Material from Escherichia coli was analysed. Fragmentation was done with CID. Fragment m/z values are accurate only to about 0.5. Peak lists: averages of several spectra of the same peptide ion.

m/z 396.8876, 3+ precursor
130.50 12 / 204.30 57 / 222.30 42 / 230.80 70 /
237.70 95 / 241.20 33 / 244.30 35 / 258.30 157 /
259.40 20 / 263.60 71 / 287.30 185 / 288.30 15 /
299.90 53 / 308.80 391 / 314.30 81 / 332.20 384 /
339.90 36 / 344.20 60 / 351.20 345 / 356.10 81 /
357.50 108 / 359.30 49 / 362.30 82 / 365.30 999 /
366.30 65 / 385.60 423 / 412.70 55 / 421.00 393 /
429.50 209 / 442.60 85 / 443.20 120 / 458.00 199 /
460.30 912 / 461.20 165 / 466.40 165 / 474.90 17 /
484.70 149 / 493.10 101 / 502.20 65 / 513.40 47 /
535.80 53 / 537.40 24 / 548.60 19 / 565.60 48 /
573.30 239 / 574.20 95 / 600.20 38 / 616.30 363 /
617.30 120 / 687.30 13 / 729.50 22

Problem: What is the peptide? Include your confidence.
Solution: {"TRPFNIQQGK": "near certain"}

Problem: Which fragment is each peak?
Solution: 332.20 y3 | 460.30 y4 | 230.80 y4 2+ | 573.30 y5 | 287.30 y5 2+ | 687.30 y6 | 344.20 y6 2+ | 466.40 y8 2+ | 258.30 b2 | 502.20 b4 | 616.30 b5 | 308.80 b5 2+ | 729.50 b6 | 365.30 b6 2+ | 429.50 b7 2+ | 493.10 b8 2+ | 443.20 y4-NH3 | 241.20 b2-NH3 | 461.20 y4 iso1 | 574.20 y5 iso1 | 617.30 b5 iso1

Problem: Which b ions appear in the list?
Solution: b2, b4, b5, b6, b7 and b8.

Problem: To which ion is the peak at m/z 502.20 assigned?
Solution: m/z 502.20 is assigned as b4, that is, the first 4 residues (TRPF), charge 1+.

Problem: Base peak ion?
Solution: The peak at m/z 365.30 comes from b6 2+, that is, the first 6 residues (TRPFNI), charge 2+.

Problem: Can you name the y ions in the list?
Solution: y3, y4, y5, y6 and y8.